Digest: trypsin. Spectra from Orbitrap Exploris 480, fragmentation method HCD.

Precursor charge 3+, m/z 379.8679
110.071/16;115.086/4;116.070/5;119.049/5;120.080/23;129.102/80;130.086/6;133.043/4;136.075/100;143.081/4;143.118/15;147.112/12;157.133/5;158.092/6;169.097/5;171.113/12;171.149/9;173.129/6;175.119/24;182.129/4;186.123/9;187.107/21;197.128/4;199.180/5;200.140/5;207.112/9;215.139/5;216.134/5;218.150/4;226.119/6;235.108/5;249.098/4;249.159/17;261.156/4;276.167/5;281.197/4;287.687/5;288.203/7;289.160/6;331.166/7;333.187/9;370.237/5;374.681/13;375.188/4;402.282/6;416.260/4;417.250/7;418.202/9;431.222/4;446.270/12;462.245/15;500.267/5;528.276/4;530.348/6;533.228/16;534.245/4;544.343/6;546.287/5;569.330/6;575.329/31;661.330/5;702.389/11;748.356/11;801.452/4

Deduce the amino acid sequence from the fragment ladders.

The precursor sits at m/z 379.8679 with charge 3+, so the neutral mass is 1136.582 Da.

Take water plus a proton (19.018) as the start and read the y series from the C-terminus:
y1 175.119: +156.101 = R
y? 289.160: +114.041 = possibly N, or G + G
y? 418.202: +129.042 = E
y? 533.228: +115.026 = D
y? 661.330: +128.102 = K
y? 748.356: +87.026 = S
Whole peptide (MH+) minus the last y ion: 389.23 = an unassigned stretch

These steps get as far as <gap 389.23>SKDE<gap 114.041>R, leaving the gaps open.

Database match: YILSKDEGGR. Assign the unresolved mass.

389.23 = YIL (calculated 389.231)
114.041 = GG (calculated 114.043)
Total: 1136.583 Da calculated, 1136.582 Da from the precursor.

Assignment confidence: 99%
Assignments: 136.08 is imm Y, 158.09 is y1-NH3, 175.12 is y1, 249.16 is a2, 289.16 is y3, 331.17 is y6++, 374.68 is y7++, 418.20 is y4, 431.22 is y8++, 533.23 is y5, 661.33 is y6, 702.39 is b6-H2O, 748.36 is y7